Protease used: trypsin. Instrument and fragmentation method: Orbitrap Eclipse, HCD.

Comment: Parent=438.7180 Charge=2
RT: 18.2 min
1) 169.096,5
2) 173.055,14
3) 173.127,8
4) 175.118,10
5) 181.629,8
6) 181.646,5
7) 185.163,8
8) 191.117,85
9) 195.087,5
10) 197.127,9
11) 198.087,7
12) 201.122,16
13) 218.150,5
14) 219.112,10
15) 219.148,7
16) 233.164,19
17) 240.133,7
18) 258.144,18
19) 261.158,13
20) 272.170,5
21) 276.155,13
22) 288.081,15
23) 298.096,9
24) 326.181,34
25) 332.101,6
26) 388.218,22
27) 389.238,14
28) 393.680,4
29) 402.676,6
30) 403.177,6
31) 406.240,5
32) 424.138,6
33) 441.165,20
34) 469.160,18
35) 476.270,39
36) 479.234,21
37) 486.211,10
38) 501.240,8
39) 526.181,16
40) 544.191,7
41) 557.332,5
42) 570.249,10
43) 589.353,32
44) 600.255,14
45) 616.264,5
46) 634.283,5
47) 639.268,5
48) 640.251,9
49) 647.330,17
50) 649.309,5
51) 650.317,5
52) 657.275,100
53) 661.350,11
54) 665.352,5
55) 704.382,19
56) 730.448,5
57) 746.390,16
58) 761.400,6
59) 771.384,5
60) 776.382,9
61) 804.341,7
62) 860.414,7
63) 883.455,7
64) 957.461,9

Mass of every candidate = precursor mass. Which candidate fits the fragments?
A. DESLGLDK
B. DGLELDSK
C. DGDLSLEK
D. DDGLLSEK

Option C. Compare the matched b and y ions: 1 for A, 3 for B, 8 for C and 5 for D.

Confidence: high, 99%
Fragment annotation:
173.055 b2
258.144 y2-H2O
276.155 y2
288.081 b3
389.238 y3
476.270 y4
589.353 y5
704.382 y6
761.400 y7